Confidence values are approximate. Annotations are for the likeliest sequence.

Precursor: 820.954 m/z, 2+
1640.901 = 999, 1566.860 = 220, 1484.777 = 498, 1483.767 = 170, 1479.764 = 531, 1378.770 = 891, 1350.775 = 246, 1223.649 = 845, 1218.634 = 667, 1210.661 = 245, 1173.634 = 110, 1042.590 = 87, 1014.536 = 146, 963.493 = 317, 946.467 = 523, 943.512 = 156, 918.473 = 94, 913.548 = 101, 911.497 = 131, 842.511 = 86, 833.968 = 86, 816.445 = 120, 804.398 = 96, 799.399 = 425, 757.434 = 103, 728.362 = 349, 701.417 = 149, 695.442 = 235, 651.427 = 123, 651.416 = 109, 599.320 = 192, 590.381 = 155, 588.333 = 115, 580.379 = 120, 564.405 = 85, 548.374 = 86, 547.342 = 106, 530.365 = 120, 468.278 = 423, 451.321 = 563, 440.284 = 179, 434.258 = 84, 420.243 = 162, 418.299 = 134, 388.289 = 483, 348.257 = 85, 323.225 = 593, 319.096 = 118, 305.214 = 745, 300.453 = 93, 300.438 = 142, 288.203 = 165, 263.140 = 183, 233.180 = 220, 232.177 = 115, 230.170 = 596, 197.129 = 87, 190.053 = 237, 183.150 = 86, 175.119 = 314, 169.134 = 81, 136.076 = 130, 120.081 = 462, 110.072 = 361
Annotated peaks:
p: 1640.901
b6: 1378.770
tag ion: 305.214
b5: 946.467
immonium F: 120.081
b4: 799.399
b1: 468.278
b3: 728.362
a6: 1350.775
y3: 695.442
b2: 599.320
y2: 263.140
a1: 440.284
immonium Y: 136.076
y7: 1173.634
internal AFK(tmtpro): 651.416
y5: 913.548
a5: 918.473
y6: 1042.590
y4: 842.511
Candidates, best first:
1. (tmtpro)-YMEAFK(tmtpro)PF | 99%
Bond coverage: 6 of 7; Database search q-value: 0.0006; From protein: Importin subunit beta-1 (KPNB1, Q14974); Residues: 646-653; Measured neutral mass: 1639.893 Da; Specificity: one end was not made by the enzyme

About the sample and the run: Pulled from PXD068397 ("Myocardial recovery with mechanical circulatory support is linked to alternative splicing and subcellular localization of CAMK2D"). Sample from Homo sapiens. For digestion, trypsin was used. MS/MS acquired on Q Exactive HF-X. The software merged each recognised isotope cluster into one peak at charge 1.